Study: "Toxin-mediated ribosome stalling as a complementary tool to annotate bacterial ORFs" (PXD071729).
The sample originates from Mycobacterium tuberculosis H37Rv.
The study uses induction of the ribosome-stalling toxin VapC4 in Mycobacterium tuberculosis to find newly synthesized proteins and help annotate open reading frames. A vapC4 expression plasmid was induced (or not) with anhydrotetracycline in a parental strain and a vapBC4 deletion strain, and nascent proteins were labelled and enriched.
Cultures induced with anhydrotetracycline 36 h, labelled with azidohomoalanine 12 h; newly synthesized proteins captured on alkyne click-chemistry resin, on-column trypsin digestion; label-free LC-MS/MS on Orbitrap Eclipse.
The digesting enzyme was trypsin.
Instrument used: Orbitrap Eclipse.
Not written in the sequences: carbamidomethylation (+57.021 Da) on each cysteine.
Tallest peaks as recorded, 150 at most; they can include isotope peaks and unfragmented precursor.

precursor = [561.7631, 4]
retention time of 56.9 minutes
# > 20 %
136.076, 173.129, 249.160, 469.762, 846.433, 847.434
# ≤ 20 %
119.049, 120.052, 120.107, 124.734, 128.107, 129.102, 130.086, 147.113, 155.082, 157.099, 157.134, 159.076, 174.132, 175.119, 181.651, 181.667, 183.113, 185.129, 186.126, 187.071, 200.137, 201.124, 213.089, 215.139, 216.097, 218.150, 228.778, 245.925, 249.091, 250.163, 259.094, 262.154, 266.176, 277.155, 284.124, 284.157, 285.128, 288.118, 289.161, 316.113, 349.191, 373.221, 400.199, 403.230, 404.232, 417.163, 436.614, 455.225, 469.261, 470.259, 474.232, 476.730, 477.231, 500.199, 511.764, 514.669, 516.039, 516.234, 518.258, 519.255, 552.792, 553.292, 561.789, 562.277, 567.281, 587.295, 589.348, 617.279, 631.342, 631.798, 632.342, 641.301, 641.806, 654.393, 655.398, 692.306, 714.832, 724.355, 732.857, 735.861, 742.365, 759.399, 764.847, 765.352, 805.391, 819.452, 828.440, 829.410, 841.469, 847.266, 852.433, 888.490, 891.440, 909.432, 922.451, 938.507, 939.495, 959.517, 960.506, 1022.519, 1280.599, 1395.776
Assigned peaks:
ion	m/z
y1 +K	147.113
y2 +A	218.150
y3 +M	349.191
y5 +TH	587.295
y6 +H	724.355
y9 +GGA	909.432
y9++	455.225
y10 +L	1022.519
y10++	511.764
y12 +EE	1280.599
y14++ +TM[Oxidation]	764.847
b2 +TV	201.124
b6	617.279
y1-H2O	129.102
y1-NH3	130.086
y2-H2O	200.137
y11-H2O++	567.281
y12-H2O++	631.798
b2-H2O	183.113
b3-H2O	284.157
a2	173.129
a2 13C	174.132
y14++ 13C	765.352
Best candidate: TVTGEEVTM[Oxidation]EELGGAHTHMAK
Estimated probability: 0.99
Mods: oxidation on M9 | Elemental formula: C92H150N26O35S2 | Error: +1.5 ppm | Explained intensity: 15% | Protein: Biotin-dependent acetyl-/propionyl-coenzyme A carboxylase beta5 subunit (accD5, P9WQH7) | Position in protein: 224-244 | Organism: Mycobacterium tuberculosis | Measured neutral mass: 2243.023 Da
Probable co-eluting peptide: YISQIDVER, charge 2, m/z 561.79; its peaks: y1 175.119, b2 277.155, y3 403.230, y4 518.258, y5 631.342, y6 759.399, y7 846.433, y8 959.517